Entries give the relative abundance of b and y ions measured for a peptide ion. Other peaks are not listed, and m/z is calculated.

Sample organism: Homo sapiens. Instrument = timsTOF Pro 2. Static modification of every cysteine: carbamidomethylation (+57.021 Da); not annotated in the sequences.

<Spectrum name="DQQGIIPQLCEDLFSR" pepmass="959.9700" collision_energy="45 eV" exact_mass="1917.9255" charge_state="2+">
<mz_values>244.093 262.151 372.151 429.173 522.303 542.257 637.330 655.341 766.373 880.452 926.404 1039.488 1264.599 1377.683 1547.789</mz_values>
<intensity_values>42 38 51 40 39 57 19 100 31 31 45 29 45 26 35</intensity_values>
<ann>"b2" "y2" "b3" "b4" "y4" "b5" "y5" "b6" "y6" "b8" "y7" "y8" "y10" "y11" "y13"</ann>
</Spectrum>

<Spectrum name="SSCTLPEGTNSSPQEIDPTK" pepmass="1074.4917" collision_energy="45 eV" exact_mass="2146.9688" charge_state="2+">
<mz_values>345.213 460.240 549.234 927.478 933.398 1215.585 1599.750</mz_values>
<intensity_values>100 45 60 40 56 50 30</intensity_values>
<ann>"y3" "y4" "b5" "y8" "b9" "y11" "y15"</ann>
</Spectrum>

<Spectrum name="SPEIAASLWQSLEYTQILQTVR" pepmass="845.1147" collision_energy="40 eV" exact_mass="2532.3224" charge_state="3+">
<mz_values>427.219 498.256 503.294 561.319 569.293 616.378 656.325 729.462 769.409 857.520 955.488 958.568 1054.063 1083.547 1121.631 1170.579 1250.674</mz_values>
<intensity_values>69 50 66 74 50 50 40 52 100 43 62 43 47 55 50 24 31</intensity_values>
<ann>"b4" "b5" "y4" "y9++" "b6" "y5" "b7" "y6" "b8" "y7" "b9" "y8" "y18++" "b10" "y9" "b11" "y10"</ann>
</Spectrum>

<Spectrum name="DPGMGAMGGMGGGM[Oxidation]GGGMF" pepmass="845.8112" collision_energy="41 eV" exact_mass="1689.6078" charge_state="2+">
<mz_values>270.108 297.127 354.148 401.149 411.170 458.170 468.191 529.208 615.227 660.248 672.248 717.269 729.269 774.291 786.291 905.331 917.331 962.353 974.353 1019.374 1031.374 1076.396 1162.415 1223.431 1233.452 1280.453 1290.473 1337.474 1394.496</mz_values>
<intensity_values>46 28 22 20 30 36 25 49 25 63 31 31 40 23 14 100 17 31 12 56 31 51 18 16 17 17 15 10 28</intensity_values>
<ann>"b3" "y2" "y3" "b4" "y4" "b5" "y5" "b6" "y6" "b7" "y7" "b8" "y8" "b9" "y9" "b10" "y10" "b11" "y11" "b12" "y12" "b13" "y13" "b14" "y14" "b15" "y15" "b16" "b17"</ann>
</Spectrum>

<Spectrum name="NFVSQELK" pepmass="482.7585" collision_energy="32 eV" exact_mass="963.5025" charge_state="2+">
<mz_values>260.197 262.119 361.187 517.298 604.330 703.398</mz_values>
<intensity_values>100 33 47 59 98 57</intensity_values>
<ann>"y2" "b2" "b3" "y4" "y5" "y6"</ann>
</Spectrum>